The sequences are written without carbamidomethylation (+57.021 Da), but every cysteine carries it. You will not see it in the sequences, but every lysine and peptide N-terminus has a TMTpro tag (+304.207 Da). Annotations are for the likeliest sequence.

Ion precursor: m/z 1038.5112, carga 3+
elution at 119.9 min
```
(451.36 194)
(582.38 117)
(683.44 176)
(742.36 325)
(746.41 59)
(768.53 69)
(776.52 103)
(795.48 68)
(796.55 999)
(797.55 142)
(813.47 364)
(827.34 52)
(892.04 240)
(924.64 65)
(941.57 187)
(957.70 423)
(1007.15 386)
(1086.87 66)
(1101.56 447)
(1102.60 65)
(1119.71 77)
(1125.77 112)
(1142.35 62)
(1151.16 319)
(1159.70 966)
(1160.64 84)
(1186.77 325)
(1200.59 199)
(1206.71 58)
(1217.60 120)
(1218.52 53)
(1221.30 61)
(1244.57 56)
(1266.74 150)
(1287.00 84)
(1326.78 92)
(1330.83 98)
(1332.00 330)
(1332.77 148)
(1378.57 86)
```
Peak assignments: b(5) (796.55), y(17)++ (1159.70), y(6) (1101.56), b(15)++ (957.70), b(16)++ (1007.15), y(4) (813.47), b(21)++ (1332.00), y(3) (742.36), b(19)++ (1186.77), b(18)++ (1151.16), b(14)++ (892.04), y(7) (1200.59), y(1) (451.36), y(5) (941.57), b(4) (683.44), b(20)++ (1266.74), b(5) isotope (797.55), y(2) (582.38), b(8) (1119.71), a(5) (768.53), y(4)-H2O (795.48), b(17)++ (1086.87), y(5)-NH3 (924.64), y(6) isotope (1102.60), b(9) (1206.71), b(13)++ (827.34)
ID: HLGAIPPESGDFQEMVCQACMK (confidence 0.99)
Monoisotopic mass: 3112.5100 Da; Mass error: +0.6 ppm; Matched intensity: 85%; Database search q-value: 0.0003; Protein match: Putative E3 ubiquitin-protein ligase UBR7 (UBR7, Q8N806); Location: 166-187; Protein's organism: Homo sapiens; Observed mass: 3112.512 Da; Residues whose order the peaks leave open: H1-A4, P6-E8, G10-Q13

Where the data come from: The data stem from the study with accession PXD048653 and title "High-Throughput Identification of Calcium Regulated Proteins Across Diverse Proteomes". The biological material was derived from Homo sapiens. Sample details: strain: HEK293T; material: cell lysate, soluble fraction after heating; treatment: thermal gradient 42-62 °C (PISA); fraction: 3. Protein cleavage by trypsin. Acquisition: CID on Orbitrap Eclipse. Fragment tolerance: 0.5 m/z.